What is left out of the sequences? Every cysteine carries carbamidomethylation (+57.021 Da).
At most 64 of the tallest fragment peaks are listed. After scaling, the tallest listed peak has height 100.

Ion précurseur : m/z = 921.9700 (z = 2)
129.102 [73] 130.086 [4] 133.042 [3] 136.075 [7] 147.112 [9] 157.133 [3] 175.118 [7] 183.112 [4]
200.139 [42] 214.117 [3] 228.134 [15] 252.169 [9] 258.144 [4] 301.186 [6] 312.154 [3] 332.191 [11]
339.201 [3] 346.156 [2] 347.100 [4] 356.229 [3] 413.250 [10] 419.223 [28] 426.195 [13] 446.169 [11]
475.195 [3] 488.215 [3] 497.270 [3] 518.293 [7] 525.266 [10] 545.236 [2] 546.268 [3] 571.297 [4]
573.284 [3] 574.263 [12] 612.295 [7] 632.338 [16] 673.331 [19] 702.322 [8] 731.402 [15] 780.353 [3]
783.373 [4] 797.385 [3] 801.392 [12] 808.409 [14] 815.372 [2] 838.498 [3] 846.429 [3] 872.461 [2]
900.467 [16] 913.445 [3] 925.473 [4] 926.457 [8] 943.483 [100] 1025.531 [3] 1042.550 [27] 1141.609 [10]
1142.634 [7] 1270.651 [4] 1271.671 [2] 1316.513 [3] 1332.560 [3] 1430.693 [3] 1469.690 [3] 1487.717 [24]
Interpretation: NLKGCEVVPDVNVSGQK [99%]
Chemical formula: C77H131N23O27S | Theoretical neutral mass: 1841.9305 Da | Precursor mass error: -2.8 ppm | Share of listed intensity explained: 84% | From protein: Fermitin family homolog 3 (FERMT3, Q86UX7) | Residues: 403-419 | Species: Homo sapiens | Precursor neutral mass: 1841.925 Da
Matched peaks:
  147.112 y1
  332.191 y3
  419.223 y4
  518.293 y5
  632.338 y6
  731.402 y7
  846.429 y8
  943.483 y9
  1042.550 y10
  1141.609 y11
  1270.651 y12
  1430.693 y13
  1487.717 y14
  808.409 y15^2
  228.134 b2
  356.229 b3
  413.250 b4
  573.284 b5
  702.322 b6
  801.392 b7
  900.467 b8
  129.102 y1-H2O
  130.086 y1-NH3
  258.144 y2-NH3
  925.473 y9-H2O
  926.457 y9-NH3
  1025.531 y10-NH3
  1469.690 y14-H2O
  339.201 b3-NH3
  783.373 b7-H2O
  200.139 a2
  872.461 a8
  214.117 internal VN
  312.154 internal VPD
  346.156 internal KGC
  347.100 internal GCE
  426.195 internal PDVN
  446.169 internal GCEV
  475.195 internal KGCE
  488.215 internal CEVV
  525.266 internal PDVNV
  612.295 internal PDVNVS
  133.042 C(cam) immonium

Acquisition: Sample source (organism): Homo sapiens. Fragmented using HCD.